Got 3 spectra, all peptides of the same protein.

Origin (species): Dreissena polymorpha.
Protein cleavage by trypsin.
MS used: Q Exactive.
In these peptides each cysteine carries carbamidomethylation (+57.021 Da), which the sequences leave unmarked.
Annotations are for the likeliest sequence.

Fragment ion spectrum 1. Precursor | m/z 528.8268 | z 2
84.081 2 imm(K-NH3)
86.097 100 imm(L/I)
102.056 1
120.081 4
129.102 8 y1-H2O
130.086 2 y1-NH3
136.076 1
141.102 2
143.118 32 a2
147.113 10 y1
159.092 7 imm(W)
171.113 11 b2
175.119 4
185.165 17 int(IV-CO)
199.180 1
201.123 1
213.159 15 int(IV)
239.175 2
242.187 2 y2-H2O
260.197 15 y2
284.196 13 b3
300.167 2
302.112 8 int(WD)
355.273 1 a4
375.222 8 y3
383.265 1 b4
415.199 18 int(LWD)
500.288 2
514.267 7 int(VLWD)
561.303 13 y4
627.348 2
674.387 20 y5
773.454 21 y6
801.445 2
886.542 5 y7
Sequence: GLIVLWDIK 99%

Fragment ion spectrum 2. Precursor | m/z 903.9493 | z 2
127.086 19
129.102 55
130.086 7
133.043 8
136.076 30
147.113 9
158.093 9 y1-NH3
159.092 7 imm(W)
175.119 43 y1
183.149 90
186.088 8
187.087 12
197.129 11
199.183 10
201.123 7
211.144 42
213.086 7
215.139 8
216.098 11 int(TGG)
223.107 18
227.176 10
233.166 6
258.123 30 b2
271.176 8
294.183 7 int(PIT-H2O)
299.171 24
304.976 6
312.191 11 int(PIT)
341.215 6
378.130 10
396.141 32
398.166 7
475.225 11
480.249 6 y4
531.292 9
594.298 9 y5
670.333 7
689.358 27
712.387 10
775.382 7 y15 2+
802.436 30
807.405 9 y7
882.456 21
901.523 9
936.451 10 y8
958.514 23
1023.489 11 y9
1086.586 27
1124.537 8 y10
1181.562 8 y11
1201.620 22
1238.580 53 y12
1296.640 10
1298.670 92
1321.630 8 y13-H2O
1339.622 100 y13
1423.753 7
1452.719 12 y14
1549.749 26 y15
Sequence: AWPITGGTSENVNGFTR 90%

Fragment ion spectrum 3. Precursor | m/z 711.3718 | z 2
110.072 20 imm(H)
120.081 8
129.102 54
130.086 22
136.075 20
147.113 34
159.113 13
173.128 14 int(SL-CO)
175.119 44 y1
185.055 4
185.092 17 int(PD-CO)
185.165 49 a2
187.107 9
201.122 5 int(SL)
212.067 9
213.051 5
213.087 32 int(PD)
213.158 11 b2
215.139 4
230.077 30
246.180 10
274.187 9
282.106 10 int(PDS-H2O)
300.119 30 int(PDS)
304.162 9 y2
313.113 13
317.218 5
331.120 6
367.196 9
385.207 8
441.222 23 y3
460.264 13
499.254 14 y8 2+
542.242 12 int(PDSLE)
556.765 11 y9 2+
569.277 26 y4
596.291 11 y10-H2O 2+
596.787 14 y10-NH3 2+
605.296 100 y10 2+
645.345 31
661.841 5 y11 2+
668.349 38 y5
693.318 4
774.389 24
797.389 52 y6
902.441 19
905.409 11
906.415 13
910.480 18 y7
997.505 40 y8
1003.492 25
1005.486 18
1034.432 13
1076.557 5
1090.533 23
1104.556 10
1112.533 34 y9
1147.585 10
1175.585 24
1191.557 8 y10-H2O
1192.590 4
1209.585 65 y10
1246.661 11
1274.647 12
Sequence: VLPDSLEVQHER 99%

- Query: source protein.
  Lethal giant larvae homologue 2 domain-containing protein (DPMN_035225, A0A9D4RMQ0).

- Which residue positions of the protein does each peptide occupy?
  GLIVLWDIK (208-216), AWPITGGTSENVNGFTR (419-435), VLPDSLEVQHER (799-810).

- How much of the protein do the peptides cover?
  38 out of 1100 residues (3%).